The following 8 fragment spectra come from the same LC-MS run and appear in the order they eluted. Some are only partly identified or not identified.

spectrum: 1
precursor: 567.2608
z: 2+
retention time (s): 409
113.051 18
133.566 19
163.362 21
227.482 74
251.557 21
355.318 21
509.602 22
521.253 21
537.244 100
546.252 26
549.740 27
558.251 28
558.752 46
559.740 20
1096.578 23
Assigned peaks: nothing assigned
Rank 1: unassigned

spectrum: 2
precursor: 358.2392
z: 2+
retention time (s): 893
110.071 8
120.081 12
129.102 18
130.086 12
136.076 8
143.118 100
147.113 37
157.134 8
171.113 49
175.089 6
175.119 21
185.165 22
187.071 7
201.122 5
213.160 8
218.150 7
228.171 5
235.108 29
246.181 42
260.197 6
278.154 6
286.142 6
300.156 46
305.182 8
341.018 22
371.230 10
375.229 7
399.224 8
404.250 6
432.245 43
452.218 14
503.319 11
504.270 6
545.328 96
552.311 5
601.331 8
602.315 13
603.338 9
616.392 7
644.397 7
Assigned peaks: y1 at 147.113, y2 at 218.150, y3 at 305.182, y4 at 404.250, y5 at 503.319, b2 at 213.160, y1-H2O at 129.102, y1-NH3 at 130.086, y2-NH3 at 201.122, a2 at 185.165
Rank 1: VLVVSAK (0.95)
Calculated monoisotopic mass: 714.4640 Da | Bonds covered: 5 of 6 | Protein match: BolA-like protein 2 (BOLA2B, A0ABI0NYX0) | Position in protein: 37-43 | Organism: Bos taurus | Order not fixed by the main ion series: V1-L2

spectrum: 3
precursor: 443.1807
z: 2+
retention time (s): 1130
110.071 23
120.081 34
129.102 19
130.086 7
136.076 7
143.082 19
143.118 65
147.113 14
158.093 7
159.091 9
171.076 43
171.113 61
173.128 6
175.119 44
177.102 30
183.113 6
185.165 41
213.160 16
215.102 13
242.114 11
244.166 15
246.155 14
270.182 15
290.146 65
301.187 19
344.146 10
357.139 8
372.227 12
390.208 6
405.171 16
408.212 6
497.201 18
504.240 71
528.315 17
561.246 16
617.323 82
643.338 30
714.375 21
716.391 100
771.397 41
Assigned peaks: nothing assigned
Rank 1: unknown

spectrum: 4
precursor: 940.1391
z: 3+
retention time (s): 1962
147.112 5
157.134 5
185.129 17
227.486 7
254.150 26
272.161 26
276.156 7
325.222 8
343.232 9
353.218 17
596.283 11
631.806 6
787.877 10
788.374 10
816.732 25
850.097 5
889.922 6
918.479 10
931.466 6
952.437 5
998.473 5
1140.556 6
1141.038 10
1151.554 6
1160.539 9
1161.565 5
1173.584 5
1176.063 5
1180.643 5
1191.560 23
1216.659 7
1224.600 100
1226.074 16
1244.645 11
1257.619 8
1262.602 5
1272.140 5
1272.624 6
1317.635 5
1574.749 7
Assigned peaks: nothing assigned
Rank 1: not identified

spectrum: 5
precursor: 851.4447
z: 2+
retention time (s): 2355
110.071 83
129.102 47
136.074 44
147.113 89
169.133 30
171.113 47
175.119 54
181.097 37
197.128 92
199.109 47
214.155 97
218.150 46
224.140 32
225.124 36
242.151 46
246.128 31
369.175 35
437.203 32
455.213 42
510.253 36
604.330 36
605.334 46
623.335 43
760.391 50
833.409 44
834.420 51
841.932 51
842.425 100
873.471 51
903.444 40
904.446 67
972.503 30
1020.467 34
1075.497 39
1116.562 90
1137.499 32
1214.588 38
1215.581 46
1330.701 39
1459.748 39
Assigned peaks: nothing assigned
Rank 1: unassigned

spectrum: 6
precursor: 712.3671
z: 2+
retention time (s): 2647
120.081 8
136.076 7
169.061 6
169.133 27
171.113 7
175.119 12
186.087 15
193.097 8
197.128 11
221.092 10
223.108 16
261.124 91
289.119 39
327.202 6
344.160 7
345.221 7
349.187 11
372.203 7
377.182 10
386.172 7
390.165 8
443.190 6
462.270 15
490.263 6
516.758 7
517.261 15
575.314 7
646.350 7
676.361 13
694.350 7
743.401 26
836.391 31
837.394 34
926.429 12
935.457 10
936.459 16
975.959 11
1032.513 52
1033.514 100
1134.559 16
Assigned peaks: nothing assigned
Rank 1: no confident match

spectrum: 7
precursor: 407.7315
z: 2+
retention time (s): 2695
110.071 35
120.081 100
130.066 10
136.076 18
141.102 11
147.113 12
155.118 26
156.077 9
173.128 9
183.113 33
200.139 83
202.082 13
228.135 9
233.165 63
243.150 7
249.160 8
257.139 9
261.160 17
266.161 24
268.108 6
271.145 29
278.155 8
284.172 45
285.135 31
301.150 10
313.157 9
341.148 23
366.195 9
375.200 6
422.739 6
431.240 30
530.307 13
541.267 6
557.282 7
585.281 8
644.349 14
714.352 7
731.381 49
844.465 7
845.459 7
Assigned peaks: nothing assigned
Rank 1: not identified

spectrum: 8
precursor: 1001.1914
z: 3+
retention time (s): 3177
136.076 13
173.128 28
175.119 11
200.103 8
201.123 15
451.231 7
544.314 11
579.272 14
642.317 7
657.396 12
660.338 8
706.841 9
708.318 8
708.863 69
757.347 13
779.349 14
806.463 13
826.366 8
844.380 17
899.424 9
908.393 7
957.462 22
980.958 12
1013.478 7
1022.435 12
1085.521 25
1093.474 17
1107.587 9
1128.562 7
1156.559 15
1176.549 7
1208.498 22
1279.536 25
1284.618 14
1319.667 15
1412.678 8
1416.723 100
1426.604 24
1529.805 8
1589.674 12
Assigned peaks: nothing assigned
Rank 1: no confident match
A peptide near this m/z would explain some peaks: RQDLEDSLQAQQYFADANEAESWMR/3 at m/z 1001.11, with y1 at 175.119, y4 at 579.272, b5 at 642.317, y5 at 708.318, b6 at 757.347, y6 at 779.349, b7 at 844.380, y7 at 908.393, b8 at 957.462, y8 at 1022.435, b9 at 1085.521, y9 at 1093.474, b10 at 1156.559, y10 at 1208.498, y11 at 1279.536, b11 at 1284.618, b12 at 1412.678, y12 at 1426.604, y13 at 1589.674

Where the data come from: The sample was taken from Bos taurus. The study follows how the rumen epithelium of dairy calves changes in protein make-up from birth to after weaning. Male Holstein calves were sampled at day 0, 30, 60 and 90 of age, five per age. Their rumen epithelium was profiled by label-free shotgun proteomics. Experimental condition: strain: Holstein; material: rumen epithelium. Proteolysis was carried out with trypsin. Instrument: Q Exactive HF; fragmentation: HCD.